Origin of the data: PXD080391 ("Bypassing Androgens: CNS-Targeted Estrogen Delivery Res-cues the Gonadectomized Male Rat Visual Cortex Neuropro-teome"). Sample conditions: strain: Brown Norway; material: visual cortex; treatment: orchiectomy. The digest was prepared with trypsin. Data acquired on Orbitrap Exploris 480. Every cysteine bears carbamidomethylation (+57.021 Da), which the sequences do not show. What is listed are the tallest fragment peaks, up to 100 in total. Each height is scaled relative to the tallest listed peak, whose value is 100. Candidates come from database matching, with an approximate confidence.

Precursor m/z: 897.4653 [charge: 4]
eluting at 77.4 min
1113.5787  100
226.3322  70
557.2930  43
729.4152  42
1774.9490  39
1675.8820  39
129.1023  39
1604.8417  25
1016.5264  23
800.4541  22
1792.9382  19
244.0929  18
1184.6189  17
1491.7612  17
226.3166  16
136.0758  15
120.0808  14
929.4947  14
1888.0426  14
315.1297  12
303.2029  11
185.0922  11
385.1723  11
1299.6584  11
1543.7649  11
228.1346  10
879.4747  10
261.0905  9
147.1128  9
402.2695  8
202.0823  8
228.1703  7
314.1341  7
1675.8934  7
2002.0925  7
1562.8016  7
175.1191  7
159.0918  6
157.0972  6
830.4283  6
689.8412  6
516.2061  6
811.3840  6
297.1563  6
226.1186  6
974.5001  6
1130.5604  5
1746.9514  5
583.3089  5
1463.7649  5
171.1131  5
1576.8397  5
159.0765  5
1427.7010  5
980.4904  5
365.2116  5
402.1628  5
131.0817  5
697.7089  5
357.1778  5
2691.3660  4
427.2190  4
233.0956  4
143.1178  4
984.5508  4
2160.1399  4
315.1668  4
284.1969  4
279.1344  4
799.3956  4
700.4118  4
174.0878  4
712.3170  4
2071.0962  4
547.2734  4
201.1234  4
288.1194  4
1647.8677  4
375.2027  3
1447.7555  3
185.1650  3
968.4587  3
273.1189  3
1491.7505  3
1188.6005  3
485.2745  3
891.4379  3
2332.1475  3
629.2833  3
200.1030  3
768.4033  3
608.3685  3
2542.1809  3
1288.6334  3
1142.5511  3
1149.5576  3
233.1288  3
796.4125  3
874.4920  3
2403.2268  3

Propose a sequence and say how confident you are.
1) VKAFNNKGDGPYSLIAVINSAQDAPSEAPTEVGVK 99%

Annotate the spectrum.
147.1128 y1
303.2029 y3
402.2695 y4
729.4152 y7
365.2116 y7(2+)
800.4541 y8
929.4947 y9
1016.5264 y10
1113.5787 y11
557.2930 y11(2+)
1184.6189 y12
1427.7010 y14
228.1703 b2
974.5001 b9
689.8412 b13(2+)
1491.7612 b14
1604.8417 b15
1675.8820 b16
1774.9490 b17
1888.0426 b18
2002.0925 b19
2160.1399 b21
2403.2268 b23
129.1023 y1-H2O
2071.0962 b20-H2O
1463.7649 a14
1576.8397 a15
1746.9514 a17
131.0817 int(SA-CO)
143.1178 int(AV-CO)
157.0972 int(VG)
159.0765 int(SA)
171.1131 int(AV)
174.0878 int(NS-CO)
185.0922 int(PS)
200.1030 int(AQ)
201.1234 int(SL)
202.0823 int(NS)
228.1346 int(IN)
244.0929 int(QD)
273.1189 int(NSA)
284.1969 int(IAV)
288.1194 int(SEA)
297.1563 int(INS-H2O)
314.1341 int(PSE)
315.1297 int(AQD)
315.1668 int(INS)
385.1723 int(APSE)
402.1628 int(SAQD)
427.2190 int(PTEV)
583.3089 int(PTEVGV)
120.0808 imm F
136.0758 imm Y

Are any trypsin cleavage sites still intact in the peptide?
2 altogether: after K2 and K7.

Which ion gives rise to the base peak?
The peak at m/z 1113.5787 is y11: the last 11 residues (PSEAPTEVGVK), charge 1+.